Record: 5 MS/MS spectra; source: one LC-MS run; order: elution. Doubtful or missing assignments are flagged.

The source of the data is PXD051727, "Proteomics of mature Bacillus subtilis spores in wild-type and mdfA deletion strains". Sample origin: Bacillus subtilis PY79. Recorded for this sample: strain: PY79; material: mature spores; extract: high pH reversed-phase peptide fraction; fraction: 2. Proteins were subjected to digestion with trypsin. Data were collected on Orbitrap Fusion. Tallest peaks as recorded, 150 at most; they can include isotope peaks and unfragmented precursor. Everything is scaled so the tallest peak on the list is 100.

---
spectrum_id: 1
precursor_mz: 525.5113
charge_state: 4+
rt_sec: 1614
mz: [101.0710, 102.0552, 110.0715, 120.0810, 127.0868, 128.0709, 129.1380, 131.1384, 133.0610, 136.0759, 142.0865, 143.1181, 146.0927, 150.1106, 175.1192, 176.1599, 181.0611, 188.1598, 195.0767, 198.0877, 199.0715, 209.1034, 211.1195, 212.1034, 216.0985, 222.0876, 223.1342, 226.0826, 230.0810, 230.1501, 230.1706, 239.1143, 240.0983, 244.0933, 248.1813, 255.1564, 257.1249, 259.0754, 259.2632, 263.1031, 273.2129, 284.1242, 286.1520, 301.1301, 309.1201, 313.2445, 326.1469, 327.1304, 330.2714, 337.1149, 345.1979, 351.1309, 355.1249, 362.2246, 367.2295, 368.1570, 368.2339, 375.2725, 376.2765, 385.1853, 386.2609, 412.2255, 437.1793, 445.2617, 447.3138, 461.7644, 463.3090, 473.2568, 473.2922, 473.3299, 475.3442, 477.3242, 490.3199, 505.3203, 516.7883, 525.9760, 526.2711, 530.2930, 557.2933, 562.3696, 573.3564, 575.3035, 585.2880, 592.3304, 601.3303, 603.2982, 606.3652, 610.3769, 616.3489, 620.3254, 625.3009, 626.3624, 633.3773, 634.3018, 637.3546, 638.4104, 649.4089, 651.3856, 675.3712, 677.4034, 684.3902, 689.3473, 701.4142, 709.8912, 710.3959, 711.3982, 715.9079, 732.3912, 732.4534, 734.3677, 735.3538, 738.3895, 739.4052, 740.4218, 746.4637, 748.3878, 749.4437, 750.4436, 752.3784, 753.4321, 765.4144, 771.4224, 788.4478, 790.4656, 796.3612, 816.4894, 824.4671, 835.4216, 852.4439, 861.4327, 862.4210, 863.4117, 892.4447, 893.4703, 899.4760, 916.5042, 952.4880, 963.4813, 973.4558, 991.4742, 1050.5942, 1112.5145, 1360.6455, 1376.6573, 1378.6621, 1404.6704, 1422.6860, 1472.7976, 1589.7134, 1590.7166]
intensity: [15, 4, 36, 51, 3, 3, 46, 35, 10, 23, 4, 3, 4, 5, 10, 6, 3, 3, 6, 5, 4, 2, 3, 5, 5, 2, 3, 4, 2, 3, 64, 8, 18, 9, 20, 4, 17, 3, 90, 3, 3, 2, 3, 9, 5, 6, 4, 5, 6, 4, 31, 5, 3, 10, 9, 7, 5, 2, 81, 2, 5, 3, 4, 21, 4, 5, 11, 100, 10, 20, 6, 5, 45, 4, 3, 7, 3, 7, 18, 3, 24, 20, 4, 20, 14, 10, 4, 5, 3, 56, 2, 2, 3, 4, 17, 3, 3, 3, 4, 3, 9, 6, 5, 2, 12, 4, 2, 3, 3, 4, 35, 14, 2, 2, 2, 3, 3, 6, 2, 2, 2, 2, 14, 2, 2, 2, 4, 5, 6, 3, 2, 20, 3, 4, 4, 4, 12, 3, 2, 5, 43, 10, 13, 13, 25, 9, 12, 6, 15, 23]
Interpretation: (+229.16)-DQFN(+0.98)QQQQSQM(+15.99)NK(+229.16) (prob. 90%) or (+229.16)-DQFNQ(+0.98)QQQSQM(+15.99)NK(+229.16) (prob. 5%)
Too few site-determining ions to place the modification firmly.
Mass error: +0.3 ppm; Bonds covered: 11 of 12; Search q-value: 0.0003; Organism: Bacillus subtilis; Residues whose order the peaks leave open: none
Ions assigned for the leading candidate: 376.2765 y1, 490.3199 y2, 637.3546 y3, 765.4144 y4, 852.4439 y5, 345.1979 b1, 473.2568 b2, 620.3254 b3, 735.3538 b4, 863.4117 b5, 991.4742 b6, 473.2922 y2-NH3, 573.3564 y3-CH4SO, 701.4142 y4-CH4SO, 748.3878 y4-NH3, 788.4478 y5-CH4SO, 835.4216 y5-NH3, 916.5042 y6-CH4SO, 963.4813 y6-NH3, 603.2982 b3-NH3, 973.4558 b6-H2O, 445.2617 a2, 592.3304 a3, 385.1853 internal QQQ, 101.0710 immonium Q, 120.0810 immonium F, 230.1706 whole tag, 129.1380 reporter, 131.1384 reporter

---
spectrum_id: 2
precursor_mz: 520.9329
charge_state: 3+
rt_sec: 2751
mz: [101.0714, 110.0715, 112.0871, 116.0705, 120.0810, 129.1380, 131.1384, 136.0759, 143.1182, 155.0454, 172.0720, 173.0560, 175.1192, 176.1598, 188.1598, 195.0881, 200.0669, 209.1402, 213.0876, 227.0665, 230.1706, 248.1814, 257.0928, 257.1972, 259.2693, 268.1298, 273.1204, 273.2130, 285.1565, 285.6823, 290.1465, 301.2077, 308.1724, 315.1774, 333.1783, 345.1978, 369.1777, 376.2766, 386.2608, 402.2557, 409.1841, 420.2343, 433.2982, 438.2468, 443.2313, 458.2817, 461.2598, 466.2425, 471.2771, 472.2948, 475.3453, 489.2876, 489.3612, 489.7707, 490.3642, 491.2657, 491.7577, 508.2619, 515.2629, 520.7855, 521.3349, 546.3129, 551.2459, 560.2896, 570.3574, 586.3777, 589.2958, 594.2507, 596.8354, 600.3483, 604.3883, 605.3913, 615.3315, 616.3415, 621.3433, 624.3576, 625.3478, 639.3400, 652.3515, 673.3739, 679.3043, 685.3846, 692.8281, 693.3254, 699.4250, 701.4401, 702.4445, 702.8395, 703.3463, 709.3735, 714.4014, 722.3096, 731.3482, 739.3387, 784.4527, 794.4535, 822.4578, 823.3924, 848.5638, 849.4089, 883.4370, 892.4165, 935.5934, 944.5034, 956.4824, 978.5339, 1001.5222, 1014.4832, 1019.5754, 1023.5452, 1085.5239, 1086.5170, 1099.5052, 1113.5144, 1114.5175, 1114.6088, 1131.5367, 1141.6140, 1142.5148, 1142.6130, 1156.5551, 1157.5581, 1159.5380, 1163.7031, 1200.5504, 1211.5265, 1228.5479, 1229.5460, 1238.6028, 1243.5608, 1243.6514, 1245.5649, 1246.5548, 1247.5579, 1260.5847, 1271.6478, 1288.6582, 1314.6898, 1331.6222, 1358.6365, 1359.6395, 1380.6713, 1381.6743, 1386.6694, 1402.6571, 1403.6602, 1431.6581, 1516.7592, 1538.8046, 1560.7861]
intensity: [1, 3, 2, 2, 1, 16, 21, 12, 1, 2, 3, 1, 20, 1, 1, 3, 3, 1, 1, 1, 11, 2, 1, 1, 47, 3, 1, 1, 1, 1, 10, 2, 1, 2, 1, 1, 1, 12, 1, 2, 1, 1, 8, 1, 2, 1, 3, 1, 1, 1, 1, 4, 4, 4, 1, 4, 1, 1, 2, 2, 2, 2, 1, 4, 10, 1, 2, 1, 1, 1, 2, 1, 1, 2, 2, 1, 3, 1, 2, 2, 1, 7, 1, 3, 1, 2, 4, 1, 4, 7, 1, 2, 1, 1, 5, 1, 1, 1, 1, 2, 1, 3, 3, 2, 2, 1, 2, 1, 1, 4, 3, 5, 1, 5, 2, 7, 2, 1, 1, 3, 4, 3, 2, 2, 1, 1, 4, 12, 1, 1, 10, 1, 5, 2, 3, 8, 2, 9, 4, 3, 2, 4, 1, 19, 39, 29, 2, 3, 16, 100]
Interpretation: no peptide assigned

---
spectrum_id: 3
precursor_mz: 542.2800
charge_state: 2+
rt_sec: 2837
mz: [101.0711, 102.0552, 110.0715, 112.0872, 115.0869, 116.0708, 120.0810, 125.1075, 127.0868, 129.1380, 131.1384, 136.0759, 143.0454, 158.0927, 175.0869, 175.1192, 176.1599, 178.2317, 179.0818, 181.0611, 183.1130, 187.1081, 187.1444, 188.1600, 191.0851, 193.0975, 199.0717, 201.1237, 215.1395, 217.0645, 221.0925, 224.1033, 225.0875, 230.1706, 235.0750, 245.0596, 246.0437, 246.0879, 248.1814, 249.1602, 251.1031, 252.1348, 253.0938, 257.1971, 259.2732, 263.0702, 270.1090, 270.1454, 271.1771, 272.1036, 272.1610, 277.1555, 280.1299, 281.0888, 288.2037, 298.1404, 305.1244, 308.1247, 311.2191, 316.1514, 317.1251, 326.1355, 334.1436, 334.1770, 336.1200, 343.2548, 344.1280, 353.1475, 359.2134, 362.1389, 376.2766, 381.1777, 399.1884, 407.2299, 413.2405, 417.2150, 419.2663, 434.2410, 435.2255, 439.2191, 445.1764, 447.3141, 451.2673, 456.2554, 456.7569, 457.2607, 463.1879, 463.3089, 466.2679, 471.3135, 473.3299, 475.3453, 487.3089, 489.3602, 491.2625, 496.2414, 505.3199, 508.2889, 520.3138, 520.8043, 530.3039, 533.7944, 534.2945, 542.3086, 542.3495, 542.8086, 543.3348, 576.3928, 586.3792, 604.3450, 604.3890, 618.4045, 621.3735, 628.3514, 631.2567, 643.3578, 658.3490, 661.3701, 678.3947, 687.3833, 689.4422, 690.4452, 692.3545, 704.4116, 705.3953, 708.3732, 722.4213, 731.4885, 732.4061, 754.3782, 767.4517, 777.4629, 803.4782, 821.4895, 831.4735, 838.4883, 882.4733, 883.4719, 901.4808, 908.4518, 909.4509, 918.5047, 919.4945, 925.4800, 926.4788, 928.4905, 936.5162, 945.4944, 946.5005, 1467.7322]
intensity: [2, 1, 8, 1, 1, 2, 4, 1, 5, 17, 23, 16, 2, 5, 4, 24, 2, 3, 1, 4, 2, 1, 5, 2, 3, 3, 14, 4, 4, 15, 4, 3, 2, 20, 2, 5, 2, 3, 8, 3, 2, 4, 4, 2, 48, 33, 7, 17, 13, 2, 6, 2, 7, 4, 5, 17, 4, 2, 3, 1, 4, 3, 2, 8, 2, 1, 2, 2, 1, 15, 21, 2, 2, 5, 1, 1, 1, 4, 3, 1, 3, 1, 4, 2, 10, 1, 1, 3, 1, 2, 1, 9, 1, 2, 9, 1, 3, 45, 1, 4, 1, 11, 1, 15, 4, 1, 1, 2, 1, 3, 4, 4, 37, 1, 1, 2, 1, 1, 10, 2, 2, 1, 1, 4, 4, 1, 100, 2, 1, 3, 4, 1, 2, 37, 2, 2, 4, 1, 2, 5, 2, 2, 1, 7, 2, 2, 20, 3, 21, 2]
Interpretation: M(+15.99)DVTLGYLR (prob. 99%)
Mass error: +2.2 ppm; Bonds covered: 8 of 8; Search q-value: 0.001; Organism: Bacillus subtilis; Residues whose order the peaks leave open: none
Ions assigned: 175.1192 y1, 288.2037 y2, 451.2673 y3, 508.2889 y4, 621.3735 y5, 722.4213 y6, 821.4895 y7, 936.5162 y8, 263.0702 b2, 362.1389 b3, 463.1879 b4, 158.0927 y1-NH3, 271.1771 y2-NH3, 434.2410 y3-NH3, 491.2625 y4-NH3, 604.3450 y5-NH3, 704.4116 y6-H2O, 705.3953 y6-NH3, 803.4782 y7-H2O, 918.5047 y8-H2O, 919.4945 y8-NH3, 199.0717 b2-CH4SO, 245.0596 b2-H2O, 298.1404 b3-CH4SO, 344.1280 b3-H2O, 399.1884 b4-CH4SO, 445.1764 b4-H2O, 235.0750 a2, 334.1436 a3, 183.1130 internal VT-H2O, 187.1444 internal TL-CO, 193.0975 internal GY-CO, 201.1237 internal VT, 215.1395 internal TL, 221.0925 internal GY, 249.1602 internal YL-CO, 272.1610 internal TLG, 277.1555 internal YL, 316.1514 internal DVT, 334.1770 internal LGY, 435.2255 internal TLGY, 112.0872 immonium R-NH3, 136.0759 immonium Y, 129.1380 reporter, 131.1384 reporter

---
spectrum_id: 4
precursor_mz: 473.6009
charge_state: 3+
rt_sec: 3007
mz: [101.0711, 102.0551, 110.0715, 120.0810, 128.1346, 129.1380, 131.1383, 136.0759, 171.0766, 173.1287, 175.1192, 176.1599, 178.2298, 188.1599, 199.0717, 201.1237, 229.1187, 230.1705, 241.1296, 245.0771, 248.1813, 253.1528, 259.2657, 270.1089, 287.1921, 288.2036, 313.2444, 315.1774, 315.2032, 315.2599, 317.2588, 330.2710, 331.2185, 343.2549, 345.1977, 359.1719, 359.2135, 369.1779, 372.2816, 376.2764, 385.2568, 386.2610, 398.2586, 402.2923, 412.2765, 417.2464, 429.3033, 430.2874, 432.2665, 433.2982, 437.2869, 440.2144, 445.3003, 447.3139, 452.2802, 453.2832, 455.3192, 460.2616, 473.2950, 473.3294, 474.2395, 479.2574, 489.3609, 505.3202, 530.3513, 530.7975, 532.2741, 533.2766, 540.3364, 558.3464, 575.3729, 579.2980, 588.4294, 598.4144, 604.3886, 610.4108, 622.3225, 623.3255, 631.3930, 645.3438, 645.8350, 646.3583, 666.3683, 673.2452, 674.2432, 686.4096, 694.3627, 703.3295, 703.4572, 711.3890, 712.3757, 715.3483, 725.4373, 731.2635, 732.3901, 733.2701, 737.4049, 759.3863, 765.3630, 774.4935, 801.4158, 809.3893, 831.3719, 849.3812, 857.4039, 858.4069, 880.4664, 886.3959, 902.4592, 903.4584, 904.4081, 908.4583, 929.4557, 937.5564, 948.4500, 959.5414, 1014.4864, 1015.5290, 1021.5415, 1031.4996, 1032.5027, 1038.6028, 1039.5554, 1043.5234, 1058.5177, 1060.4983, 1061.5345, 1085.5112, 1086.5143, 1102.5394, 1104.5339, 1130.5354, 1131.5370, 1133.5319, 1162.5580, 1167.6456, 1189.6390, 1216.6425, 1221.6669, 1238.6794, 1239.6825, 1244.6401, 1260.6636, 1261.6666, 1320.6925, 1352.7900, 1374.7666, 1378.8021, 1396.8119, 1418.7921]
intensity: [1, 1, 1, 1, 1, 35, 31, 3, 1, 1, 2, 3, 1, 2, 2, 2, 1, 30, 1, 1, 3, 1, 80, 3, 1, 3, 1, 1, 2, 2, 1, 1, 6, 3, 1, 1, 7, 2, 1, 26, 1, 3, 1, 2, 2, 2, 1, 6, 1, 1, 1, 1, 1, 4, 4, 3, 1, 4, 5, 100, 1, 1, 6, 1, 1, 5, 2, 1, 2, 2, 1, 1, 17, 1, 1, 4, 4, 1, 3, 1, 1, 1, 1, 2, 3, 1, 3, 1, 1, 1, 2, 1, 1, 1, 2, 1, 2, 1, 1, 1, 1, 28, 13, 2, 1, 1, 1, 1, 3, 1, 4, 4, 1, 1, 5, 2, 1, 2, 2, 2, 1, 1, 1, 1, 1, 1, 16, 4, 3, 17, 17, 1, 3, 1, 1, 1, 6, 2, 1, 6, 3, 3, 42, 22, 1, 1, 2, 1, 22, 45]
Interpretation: (+229.16)-ETYADVIK(+229.16) with a sodium ion in place of a proton (+21.982 Da) (unlocalised) (prob. 90%)
Organism: Bacillus subtilis
Ions assigned: 376.2764 y1, 489.3609 y2, 588.4294 y3, 725.4373 y4, 959.5414 y6, 530.7975 y7^2+, 359.2135 b1, 460.2616 b2, 694.3627 b4, 831.3719 b5, 1043.5234 b7, 331.2185 a1, 432.2665 a2, 666.3683 a4, 1015.5290 a7, 1418.7921 prec, 102.0551 immonium E, 136.0759 immonium Y, 230.1705 whole tag, 128.1346 reporter, 129.1380 reporter, 131.1383 reporter

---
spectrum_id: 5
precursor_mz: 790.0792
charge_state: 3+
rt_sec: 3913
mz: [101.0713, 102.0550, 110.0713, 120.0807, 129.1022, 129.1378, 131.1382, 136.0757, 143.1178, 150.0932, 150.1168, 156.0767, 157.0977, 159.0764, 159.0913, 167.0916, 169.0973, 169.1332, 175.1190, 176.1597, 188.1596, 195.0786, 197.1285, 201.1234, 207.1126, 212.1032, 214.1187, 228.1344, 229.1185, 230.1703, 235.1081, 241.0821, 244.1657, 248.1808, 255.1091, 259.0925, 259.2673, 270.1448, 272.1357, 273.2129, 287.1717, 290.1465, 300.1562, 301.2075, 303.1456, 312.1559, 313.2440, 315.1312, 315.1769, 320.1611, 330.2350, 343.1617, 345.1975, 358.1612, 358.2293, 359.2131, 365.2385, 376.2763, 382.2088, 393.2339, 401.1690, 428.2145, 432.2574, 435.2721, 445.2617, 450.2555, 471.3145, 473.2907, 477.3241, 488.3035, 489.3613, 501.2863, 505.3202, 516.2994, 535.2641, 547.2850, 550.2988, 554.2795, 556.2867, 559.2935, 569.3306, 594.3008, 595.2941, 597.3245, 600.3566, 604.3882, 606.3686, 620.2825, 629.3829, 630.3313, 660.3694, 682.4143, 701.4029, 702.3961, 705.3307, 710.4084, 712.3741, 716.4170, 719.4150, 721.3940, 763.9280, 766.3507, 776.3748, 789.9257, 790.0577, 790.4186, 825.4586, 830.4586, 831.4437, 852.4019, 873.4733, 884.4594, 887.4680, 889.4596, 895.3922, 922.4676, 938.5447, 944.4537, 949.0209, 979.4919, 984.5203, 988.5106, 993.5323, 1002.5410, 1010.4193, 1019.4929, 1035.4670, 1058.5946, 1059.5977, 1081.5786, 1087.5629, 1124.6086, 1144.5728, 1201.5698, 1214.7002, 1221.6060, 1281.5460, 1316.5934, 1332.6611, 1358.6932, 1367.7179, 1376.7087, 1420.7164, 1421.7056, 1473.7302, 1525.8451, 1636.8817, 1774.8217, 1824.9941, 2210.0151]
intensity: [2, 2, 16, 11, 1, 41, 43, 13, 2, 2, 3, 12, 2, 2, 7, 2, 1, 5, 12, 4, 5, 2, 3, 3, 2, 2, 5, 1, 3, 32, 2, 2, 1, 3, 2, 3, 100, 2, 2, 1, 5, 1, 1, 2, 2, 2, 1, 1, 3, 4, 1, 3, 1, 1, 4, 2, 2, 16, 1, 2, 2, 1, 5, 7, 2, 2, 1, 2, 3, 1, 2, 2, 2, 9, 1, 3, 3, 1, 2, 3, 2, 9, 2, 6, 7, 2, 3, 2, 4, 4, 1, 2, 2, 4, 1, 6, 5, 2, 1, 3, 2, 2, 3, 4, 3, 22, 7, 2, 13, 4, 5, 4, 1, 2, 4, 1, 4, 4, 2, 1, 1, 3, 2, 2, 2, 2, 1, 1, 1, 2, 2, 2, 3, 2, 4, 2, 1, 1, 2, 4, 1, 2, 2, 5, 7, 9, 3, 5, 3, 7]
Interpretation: (+229.16)-DGVVTEGTSSNVYAVIN(+0.98)GTVR (prob. 90%)
Mass error: +1.6 ppm; Bonds covered: 11 of 20; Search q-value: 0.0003; Organism: Bacillus subtilis; Residues whose order the peaks leave open: G2-V3, E6-G7, S9-V12, Y13-V15, G18-V20
Ions assigned: 175.1190 y1, 432.2574 y4, 547.2850 y5, 660.3694 y6, 993.5323 y9, 345.1975 b1, 501.2863 b3, 600.3566 b4, 701.4029 b5, 887.4680 b7, 988.5106 b8, 1144.5728 b10-H2O, 473.2907 a3, 102.0550 immonium E, 136.0757 immonium Y, 230.1703 whole tag, 129.1378 reporter, 131.1382 reporter